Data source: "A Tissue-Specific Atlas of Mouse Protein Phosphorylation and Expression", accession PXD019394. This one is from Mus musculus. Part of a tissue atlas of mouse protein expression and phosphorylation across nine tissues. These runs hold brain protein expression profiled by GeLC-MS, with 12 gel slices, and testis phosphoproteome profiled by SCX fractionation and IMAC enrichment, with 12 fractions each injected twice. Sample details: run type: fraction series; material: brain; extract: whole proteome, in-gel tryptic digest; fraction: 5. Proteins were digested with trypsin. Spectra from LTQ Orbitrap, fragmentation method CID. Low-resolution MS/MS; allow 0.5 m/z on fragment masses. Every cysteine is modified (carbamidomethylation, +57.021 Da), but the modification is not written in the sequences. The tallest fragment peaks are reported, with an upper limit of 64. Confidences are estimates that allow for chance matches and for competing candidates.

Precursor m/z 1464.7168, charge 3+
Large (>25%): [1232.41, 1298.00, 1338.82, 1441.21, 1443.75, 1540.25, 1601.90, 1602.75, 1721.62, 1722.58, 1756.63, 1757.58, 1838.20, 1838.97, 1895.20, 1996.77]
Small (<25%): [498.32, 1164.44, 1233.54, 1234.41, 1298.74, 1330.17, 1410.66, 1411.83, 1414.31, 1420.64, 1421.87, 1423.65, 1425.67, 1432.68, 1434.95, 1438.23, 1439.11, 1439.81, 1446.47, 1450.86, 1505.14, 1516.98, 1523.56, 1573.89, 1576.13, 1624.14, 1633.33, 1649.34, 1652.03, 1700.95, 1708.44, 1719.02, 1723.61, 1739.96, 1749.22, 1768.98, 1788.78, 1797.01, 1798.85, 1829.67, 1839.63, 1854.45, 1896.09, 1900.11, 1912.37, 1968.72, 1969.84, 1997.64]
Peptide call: ASIGAGFIYPLVGTMSTMPGLPTRPCFYDIDLDTETEQ(+0.98)VK
How sure: very weak
Precursor neutral mass: 4391.129 Da
Assignments: 1298.00 is y22++, 1414.31 is y24++, 1523.56 is y26++, 1573.89 is y27++, 1601.90 is y28++, 1652.03 is y29++, 1708.44 is y30++, 1756.63 is y31++, 1838.20 is y32++, 1895.20 is y33++, 1968.72 is y34++, 1996.77 is y35++, 1441.21 is y39+++, 1338.82 is b26++, 1721.62 is b32++, 1450.86 is a15